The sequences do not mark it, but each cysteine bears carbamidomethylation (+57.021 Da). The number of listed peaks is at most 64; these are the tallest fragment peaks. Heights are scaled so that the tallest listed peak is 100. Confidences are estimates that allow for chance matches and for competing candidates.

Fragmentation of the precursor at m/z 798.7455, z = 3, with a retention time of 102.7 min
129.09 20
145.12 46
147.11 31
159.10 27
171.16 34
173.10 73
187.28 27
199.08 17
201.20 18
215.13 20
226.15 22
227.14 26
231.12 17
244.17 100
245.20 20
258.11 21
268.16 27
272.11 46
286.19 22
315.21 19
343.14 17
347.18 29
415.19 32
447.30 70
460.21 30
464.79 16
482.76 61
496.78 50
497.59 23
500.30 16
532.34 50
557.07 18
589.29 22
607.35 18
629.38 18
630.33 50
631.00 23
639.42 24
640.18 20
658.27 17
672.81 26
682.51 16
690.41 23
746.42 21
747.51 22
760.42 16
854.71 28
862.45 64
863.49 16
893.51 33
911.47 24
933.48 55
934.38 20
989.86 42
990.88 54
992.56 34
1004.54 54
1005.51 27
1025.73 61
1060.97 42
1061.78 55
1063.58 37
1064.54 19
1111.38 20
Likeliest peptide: FEDRVVM(+15.99)VALTLAAGDTELAEK
Assignment confidence: 99%
Molecular formula: C104H172N26O36S
Error: -0.1 ppm
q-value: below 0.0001
Protein: Ribonucleoside-diphosphate reductase subunit alpha 1 (nrdE1, P0CG99)
Measured neutral mass: 2393.215 Da
Interpreted peaks:
129.09 20 y1-H2O+
145.12 46 ?
147.11 31 y1+
159.10 27 ?
171.16 34 ?
173.10 73 ?
187.28 27 ?
199.08 17 ?
201.20 18 ?
215.13 20 ?
226.15 22 ?
227.14 26 ?
231.12 17 ?
244.17 100 ?
245.20 20 ?
258.11 21 ?
268.16 27 ?
272.11 46 ?
286.19 22 ?
315.21 19 ?
343.14 17 ?
347.18 29 y3+
415.19 32 ?
447.30 70 b7++
460.21 30 y4+
464.79 16 ?
482.76 61 ?
496.78 50 b8++
497.59 23 ?
500.30 16 ?
532.34 50 b9++
557.07 18 ?
589.29 22 y5+
607.35 18 ?
629.38 18 b5-H2O+
630.33 50 b5-NH3+ or b11-H2O++
631.00 23 ?
639.42 24 b11++
640.18 20 ?
658.27 17 ?
672.81 26 ?
682.51 16 ?
690.41 23 y6+
746.42 21 b6+
747.51 22 ?
760.42 16 ?
854.71 28 ?
862.45 64 y8+
863.49 16 y8+ isotope
893.51 33 b7+
911.47 24 ?
933.48 55 y9+
934.38 20 y9+ isotope
989.86 42 ?
990.88 54 ?
992.56 34 b8+
1004.54 54 y10+
1005.51 27 y10+ isotope
1025.73 61 ?
1060.97 42 ?
1061.78 55 ?
1063.58 37 b9+
1064.54 19 b9+ isotope
1111.38 20 ?

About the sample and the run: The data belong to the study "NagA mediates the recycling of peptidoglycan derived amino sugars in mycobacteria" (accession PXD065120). Species sampled: Mycolicibacterium smegmatis. Experimental condition: material: whole cells; medium: Middlebrook 7H9; time: mid-exponential phase (OD600 0.8); genotype: nagA deletion mutant. The protease used was trypsin. Run on Orbitrap Fusion. MS2 resolution: low (0.5 m/z tolerance).